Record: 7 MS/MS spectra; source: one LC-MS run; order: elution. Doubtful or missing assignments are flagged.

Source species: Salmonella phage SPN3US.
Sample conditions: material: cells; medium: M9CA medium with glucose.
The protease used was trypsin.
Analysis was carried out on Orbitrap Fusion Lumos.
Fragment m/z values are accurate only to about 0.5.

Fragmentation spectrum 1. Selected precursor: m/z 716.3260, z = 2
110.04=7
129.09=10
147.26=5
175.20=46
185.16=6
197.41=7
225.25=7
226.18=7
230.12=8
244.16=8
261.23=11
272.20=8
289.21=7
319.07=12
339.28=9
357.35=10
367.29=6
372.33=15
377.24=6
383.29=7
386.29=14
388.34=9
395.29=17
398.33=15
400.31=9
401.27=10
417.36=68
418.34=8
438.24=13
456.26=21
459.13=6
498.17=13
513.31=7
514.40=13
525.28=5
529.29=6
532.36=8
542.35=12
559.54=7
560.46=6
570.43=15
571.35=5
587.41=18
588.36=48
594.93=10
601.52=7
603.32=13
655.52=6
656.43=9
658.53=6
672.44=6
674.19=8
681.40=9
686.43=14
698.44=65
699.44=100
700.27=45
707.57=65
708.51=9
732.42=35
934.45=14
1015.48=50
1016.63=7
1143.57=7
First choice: (-17.03)-QDRDSDSLDKNR, 99%
Calculated mass: 1430.6386 Da | Precursor mass error: -0.8 ppm | Neutral mass: 1430.637 Da
Ions assigned: 175.20 = y1+ | 272.20 = y2-NH3+ | 289.21 = y2+ | 383.29 = b3+ | 400.31 = y3-NH3+ | 417.36 = y3+ | 418.34 = y3+ 13C | 498.17 = b4+ | 525.28 = y9++ | 532.36 = y4+ | 603.32 = y10++ | 707.57 = precursor-H2O++ | 732.42 = y6+ | 934.45 = y8+ | 1015.48 = b9+ | 1016.63 = b9+ 13C | 1143.57 = b10+

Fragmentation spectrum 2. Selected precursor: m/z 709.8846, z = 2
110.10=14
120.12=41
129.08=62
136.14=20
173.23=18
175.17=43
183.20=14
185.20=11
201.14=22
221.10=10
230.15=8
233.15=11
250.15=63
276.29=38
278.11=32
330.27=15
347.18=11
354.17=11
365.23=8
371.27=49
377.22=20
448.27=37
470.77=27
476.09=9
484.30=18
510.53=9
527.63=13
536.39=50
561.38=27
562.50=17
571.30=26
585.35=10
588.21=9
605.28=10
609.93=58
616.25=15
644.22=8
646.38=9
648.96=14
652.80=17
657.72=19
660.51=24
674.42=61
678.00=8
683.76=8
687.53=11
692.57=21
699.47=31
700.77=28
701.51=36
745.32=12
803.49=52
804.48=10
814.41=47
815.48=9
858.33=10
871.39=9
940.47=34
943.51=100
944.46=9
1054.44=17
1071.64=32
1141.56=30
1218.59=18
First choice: VTFKEDNTLPVR, 99%
Calculated mass: 1417.7565 Da | Precursor mass error: -1.3 ppm | Neutral mass: 1417.755 Da
Ions assigned: 120.12 = F immonium | 173.23 = a2+ | 175.17 = y1+ | 183.20 = b2-H2O+ | 201.14 = b2+ | 330.27 = b3-H2O+ | 354.17 = y3-NH3+ | 371.27 = y3+ | 484.30 = y4+ | 536.39 = y9++ | 585.35 = y5+ | 605.28 = b5+ | 609.93 = y10++ | 660.51 = y11++ | 699.47 = y6+ | 700.77 = precursor-H2O++ | 814.41 = y7+ | 815.48 = y7+ 13C | 943.51 = y8+ | 944.46 = y8+ 13C | 1071.64 = y9+ | 1218.59 = y10+

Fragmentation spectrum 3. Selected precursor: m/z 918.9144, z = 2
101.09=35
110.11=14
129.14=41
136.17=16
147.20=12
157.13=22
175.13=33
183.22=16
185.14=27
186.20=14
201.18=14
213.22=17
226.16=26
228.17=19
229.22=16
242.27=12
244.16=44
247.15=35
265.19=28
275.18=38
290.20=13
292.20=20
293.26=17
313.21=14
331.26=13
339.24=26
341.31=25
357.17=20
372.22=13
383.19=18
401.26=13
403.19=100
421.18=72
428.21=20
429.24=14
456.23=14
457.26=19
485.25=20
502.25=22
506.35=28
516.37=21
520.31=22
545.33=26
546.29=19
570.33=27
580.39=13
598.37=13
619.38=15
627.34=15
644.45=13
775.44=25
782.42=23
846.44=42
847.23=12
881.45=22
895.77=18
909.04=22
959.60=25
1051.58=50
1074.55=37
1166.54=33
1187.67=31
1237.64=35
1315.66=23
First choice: DGADIFPDGWLENMTR, 55% or MC(+57.02)PWREENDDFLPK, 10%
Different peptides fit this precursor.
Neutral mass: 1835.814 Da
Ions assigned for the leading candidate: 157.13 = y1-H2O+ | 175.13 = y1+ | 226.16 = b3-H2O+ | 244.16 = b3+ | 331.26 = a4+ | 341.31 = b4-H2O+ | 619.38 = b6+ | 1074.55 = b10+ | 1187.67 = b11+

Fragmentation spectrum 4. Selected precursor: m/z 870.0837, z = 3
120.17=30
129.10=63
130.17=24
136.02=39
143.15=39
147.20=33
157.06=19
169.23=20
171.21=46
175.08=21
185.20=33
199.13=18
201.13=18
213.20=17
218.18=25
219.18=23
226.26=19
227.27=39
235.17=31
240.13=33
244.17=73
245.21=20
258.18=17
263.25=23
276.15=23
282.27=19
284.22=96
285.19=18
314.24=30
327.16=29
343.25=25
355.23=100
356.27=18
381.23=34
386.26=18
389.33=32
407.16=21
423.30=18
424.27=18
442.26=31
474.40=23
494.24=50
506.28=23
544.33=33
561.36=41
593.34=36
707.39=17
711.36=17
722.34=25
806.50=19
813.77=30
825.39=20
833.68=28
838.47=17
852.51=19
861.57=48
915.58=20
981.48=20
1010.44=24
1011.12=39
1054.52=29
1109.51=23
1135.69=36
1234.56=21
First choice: GLLAFSPEKPGTTEAQC(+57.02)NYYYAK, 98%
Calculated mass: 2607.2315 Da | Precursor mass error: -0.9 ppm | Neutral mass: 2607.229 Da
Ions assigned: 120.17 = F immonium | 129.10 = y1-H2O+ | 136.02 = Y immonium | 143.15 = a2+ | 147.20 = y1+ | 171.21 = b2+ | 201.13 = y2-NH3+ | 218.18 = y2+ | 284.22 = b3+ | 355.23 = b4+ | 356.27 = b4+ 13C | 381.23 = y3+ | 544.33 = y4+ | 707.39 = y5+ | 833.68 = y14++ | 915.58 = a9+ | 981.48 = y7+ | 1010.44 = y17++ | 1109.51 = y8+

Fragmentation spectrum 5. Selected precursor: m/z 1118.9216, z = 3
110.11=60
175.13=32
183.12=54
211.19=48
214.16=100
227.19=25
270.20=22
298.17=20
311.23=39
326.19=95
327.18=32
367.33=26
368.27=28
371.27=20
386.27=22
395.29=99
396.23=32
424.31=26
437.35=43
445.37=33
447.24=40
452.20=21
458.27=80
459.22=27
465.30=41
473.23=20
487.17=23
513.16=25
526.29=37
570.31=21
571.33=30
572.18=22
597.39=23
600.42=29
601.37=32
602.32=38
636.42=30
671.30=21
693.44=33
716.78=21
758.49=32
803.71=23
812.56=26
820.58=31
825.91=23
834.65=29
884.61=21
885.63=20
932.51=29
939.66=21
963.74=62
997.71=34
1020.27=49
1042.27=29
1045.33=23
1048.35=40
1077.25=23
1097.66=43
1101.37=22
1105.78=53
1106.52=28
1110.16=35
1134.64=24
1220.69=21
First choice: VNPIDFENSEGNLGLSNAVLHHLANKLPVSR, 99%
Calculated mass: 3353.7480 Da | Precursor mass error: -1.5 ppm | Neutral mass: 3353.743 Da
Ions assigned: 110.11 = H immonium | 175.13 = y1+ | 214.16 = b2+ | 270.20 = b5++ | 311.23 = b3+ | 424.31 = b4+ | 458.27 = y4+ | 459.22 = y4+ 13C | 571.33 = y5+ | 636.42 = y11++ | 884.61 = y8+ | 939.66 = y26+++ | 963.74 = y18++ | 997.71 = y9+ | 1020.27 = y19++ | 1077.25 = y20++ | 1105.78 = y21++ | 1134.64 = y10+

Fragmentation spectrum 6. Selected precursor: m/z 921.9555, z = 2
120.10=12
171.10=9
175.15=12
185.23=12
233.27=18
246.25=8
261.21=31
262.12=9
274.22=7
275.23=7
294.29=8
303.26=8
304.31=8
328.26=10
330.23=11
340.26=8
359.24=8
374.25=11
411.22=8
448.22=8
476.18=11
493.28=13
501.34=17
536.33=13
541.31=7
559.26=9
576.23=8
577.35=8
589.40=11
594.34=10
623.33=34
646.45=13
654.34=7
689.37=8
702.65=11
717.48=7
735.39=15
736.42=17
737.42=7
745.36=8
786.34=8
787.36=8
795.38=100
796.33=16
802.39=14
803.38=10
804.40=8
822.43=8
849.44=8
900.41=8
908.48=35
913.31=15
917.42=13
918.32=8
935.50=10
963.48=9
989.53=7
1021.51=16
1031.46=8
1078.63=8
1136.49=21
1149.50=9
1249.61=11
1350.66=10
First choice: SGANYTLDLLPGTSFMR, 99%
Calculated mass: 1841.8982 Da | Precursor mass error: -0.9 ppm | Protein's organism: Salmonella phage | Neutral mass: 1841.896 Da
Ions assigned: 120.10 = F immonium | 175.15 = y1+ | 330.23 = b4+ | 476.18 = b5-NH3+ | 493.28 = b5+ | 576.23 = b6-H2O+ | 577.35 = b6-NH3+ | 594.34 = b6+ | 623.33 = y5-H2O+ | 689.37 = b7-H2O+ | 795.38 = y7+ | 796.33 = y7+ 13C | 822.43 = b8+ | 908.48 = y8+ | 917.42 = b9-H2O+ | 918.32 = b9-H2O+ 13C | 935.50 = b9+ | 1021.51 = y9+ | 1031.46 = b10-NH3+ | 1136.49 = y10+ | 1249.61 = y11+ | 1350.66 = y12+

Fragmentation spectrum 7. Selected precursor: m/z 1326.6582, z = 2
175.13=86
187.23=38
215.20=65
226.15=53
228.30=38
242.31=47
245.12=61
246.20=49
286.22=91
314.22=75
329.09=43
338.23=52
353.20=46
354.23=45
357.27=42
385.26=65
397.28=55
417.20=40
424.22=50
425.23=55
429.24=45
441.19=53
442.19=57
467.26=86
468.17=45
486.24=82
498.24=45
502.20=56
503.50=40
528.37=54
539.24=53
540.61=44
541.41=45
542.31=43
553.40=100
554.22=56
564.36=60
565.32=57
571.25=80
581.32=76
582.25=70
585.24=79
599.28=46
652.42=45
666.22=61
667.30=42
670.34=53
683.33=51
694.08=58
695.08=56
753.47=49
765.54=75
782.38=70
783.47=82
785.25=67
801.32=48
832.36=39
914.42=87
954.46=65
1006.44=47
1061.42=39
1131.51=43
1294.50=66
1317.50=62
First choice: TLAAELADEFLAIYNANHLDEYR, 90%
Calculated mass: 2651.2867 Da | Precursor mass error: +5.7 ppm | Neutral mass: 2651.302 Da
Ions assigned: 175.13 = y1+ | 187.23 = a2+ | 215.20 = b2+ | 286.22 = b3+ | 338.23 = y2+ | 357.27 = b4+ | 467.26 = y3+ | 486.24 = b5+ | 581.32 = b6-H2O+ | 582.25 = y4+ | 599.28 = b6+ | 652.42 = b7-H2O+ | 670.34 = b7+ | 832.36 = y6+ | 914.42 = b9+ | 1061.42 = b10+ | 1131.51 = y9+ | 1294.50 = y10+ | 1317.50 = precursor-H2O++